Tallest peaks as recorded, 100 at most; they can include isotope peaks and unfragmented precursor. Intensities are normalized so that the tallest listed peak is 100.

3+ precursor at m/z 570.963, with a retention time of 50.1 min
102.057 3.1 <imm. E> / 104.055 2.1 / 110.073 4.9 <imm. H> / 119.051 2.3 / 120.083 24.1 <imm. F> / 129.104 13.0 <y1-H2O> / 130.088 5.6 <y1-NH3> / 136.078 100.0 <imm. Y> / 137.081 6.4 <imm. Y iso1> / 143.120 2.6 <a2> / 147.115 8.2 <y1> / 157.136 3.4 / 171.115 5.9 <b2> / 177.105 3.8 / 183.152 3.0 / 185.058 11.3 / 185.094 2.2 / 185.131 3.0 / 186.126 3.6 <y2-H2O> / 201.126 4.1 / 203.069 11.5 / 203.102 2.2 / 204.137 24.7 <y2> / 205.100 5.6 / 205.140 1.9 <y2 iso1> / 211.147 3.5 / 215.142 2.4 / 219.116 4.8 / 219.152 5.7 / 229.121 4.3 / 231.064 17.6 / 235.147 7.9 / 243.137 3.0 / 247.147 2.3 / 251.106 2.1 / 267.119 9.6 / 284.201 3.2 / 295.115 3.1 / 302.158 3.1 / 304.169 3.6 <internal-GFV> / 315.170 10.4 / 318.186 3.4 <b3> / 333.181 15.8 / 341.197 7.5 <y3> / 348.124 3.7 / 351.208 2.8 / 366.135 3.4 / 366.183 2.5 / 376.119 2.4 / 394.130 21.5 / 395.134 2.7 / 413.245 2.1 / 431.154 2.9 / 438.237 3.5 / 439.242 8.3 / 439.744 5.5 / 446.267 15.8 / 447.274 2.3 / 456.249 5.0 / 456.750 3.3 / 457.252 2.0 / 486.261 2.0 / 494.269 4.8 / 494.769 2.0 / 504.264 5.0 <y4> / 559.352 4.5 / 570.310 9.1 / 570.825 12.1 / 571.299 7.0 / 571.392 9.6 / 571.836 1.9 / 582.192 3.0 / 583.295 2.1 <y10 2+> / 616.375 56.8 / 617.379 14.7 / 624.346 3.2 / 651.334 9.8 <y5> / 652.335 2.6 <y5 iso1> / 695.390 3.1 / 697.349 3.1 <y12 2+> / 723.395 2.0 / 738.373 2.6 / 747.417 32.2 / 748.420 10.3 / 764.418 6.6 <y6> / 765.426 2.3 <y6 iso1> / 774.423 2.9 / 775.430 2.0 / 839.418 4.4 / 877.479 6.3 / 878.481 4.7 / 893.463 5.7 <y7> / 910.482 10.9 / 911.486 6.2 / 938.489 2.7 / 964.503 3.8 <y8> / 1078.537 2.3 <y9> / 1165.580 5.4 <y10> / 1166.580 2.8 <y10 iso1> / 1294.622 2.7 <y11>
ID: IGFVESNAEIFYHGK (firm, 99%)
Formula: C80H115N19O23 | Explained intensity: 37% | Bond coverage: 13 of 14 | Protein: Methyltransferase domain-containing protein (RAK27_00690, A0AAW9K066) | Protein positions: 169-183 | Taxon: Carnobacterium maltaromaticum | Residues whose order the peaks leave open: I1-G2
Apparently also in the isolation window: DDYMGIIEGK (2+, m/z 570.77): b2 231.064, y3 333.181, b3 394.130, y4 446.267, y5 559.352, b5 582.192, y6 616.375, y7 747.417, y8 910.482

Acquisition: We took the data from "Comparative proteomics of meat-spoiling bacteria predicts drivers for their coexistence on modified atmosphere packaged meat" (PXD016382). Sample details: material: bacterial cells; medium: meat simulation medium; time: exponential growth phase. The peptides come from proteins digested with trypsin. These are HCD spectra acquired on Q Exactive HF-X.